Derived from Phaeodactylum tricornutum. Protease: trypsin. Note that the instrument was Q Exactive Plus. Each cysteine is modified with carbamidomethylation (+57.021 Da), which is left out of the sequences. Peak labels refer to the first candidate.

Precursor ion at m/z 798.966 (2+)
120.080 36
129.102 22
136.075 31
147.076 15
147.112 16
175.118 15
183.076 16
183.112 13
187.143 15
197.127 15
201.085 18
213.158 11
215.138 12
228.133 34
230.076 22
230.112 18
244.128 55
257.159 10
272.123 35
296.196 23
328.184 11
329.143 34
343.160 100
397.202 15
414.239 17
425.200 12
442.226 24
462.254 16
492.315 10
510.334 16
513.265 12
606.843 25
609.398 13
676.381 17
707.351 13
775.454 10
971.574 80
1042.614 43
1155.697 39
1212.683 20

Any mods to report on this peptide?
No.

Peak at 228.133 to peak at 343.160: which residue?
The separation is 115.027, consistent with aspartate (D) at residue mass 115.027.

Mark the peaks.
m/z 147.11: y1 +K
m/z 462.25: y4 +VTD
m/z 676.38: y6 +TL
m/z 775.45: y7 +V
m/z 971.57: y9 +PV
m/z 1042.61: y10 +A
m/z 1155.70: y11 +L
m/z 228.13: b2 +LN
m/z 343.16: b3 +D
m/z 442.23: b4 +V
m/z 129.10: y1-H2O
m/z 244.13: y2-H2O
m/z 425.20: b4-NH3
m/z 187.14: internal TL-CO
m/z 197.13: internal PV
m/z 213.16: internal VL
m/z 215.14: internal TL
m/z 230.08: internal ND
m/z 296.20: internal PVV
m/z 328.18: internal DVL
m/z 329.14: internal NDV
m/z 609.40: internal PVVTLV

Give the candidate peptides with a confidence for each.
LNDVLAPVVTLVTDK
Match probability: 99%
Runners-up: n/a

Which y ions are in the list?
y1, y4, y6, y7, y9, y10 and y11.

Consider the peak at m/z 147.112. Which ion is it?
That's y1 at m/z 147.112, in other words the last residue (K), charge 1+.

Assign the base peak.
The peak at m/z 343.160 comes from b3, that is, the first 3 residues (LND), charge 1+.

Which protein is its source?
Uncharacterized protein (PHATRDRAFT_44643, B7FUS7), residues 160 to 174.